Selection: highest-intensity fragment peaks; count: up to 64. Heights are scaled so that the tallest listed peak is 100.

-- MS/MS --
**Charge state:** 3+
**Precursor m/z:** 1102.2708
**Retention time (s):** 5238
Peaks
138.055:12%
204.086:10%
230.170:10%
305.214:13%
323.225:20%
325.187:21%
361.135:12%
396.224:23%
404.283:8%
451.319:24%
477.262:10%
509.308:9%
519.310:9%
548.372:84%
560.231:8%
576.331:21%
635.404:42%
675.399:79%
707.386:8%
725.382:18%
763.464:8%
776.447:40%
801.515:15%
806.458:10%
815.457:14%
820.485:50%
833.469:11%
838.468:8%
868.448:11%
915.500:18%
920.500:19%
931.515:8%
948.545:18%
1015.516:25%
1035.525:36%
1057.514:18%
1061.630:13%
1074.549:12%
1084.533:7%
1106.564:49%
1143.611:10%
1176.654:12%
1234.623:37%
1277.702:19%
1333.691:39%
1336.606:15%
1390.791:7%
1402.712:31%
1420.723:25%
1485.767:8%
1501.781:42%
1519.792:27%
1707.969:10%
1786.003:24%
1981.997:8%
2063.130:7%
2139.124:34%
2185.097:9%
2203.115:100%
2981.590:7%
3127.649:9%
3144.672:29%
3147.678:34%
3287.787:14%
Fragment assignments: [(451.319, "y1+ +K[TMTpro]"), (548.372, "y2+ +P"), (635.404, "y3+ +S"), (763.464, "y4+ +Q"), (820.485, "y5+ +G"), (948.545, "y6+ +Q"), (1061.630, "y7+ +L"), (1176.654, "y8+ +D"), (1277.702, "y9+ +T"), (1390.791, "y10+ +L"), (1786.003, "y14+"), (477.262, "b2+ +[TMTpro]-GD"), (576.331, "b3+ +V"), (675.399, "b4+ +V"), (776.447, "b5+ +T"), (833.469, "b6+ +G"), (920.500, "b7+ +S"), (1035.525, "b8+ +D"), (1106.564, "b9+ +A"), (1234.623, "b10+ +Q"), (1333.691, "b11+ +V"), (1420.723, "b12+ +S"), (1519.792, "b13+ +V"), (931.515, "y6-NH3+"), (815.457, "b6-H2O+"), (1402.712, "b12-H2O+"), (1501.781, "b13-H2O+"), (325.187, "internal PVQ"), (361.135, "internal TGSD"), (396.224, "internal PVQA"), (509.308, "internal PVQAL"), (305.214, "tag ion")]
Peptide call: [TMTpro]-GDVVTGSDAQVSVPVQALTDLQGQSPK[TMTpro]
Reliability: 99%
PTMs: a TMTpro tag on the N-terminus and a TMTpro tag on K27
Chemical formula: C130[13C]14H240N34[15N]4O49
Theoretical neutral mass: 3303.7807 Da
Precursor mass error: +3.0 ppm
Matched intensity: 62%
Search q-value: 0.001
Source protein: TBC1 domain family member 5 (Tbc1d5, A0A0G2K712)
Order not fixed by the main ion series: G1-D2, P14-A17

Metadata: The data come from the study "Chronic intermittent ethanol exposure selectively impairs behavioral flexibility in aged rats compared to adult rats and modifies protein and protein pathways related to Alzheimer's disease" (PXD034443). Taxon: Rattus norvegicus. Experimental condition: material: hippocampus; time: aged (70 weeks old at start); tmt mix: ethanol gavage and water gavage rats; fraction: 23. Digested with trypsin. Spectra were acquired on Q Exactive HF.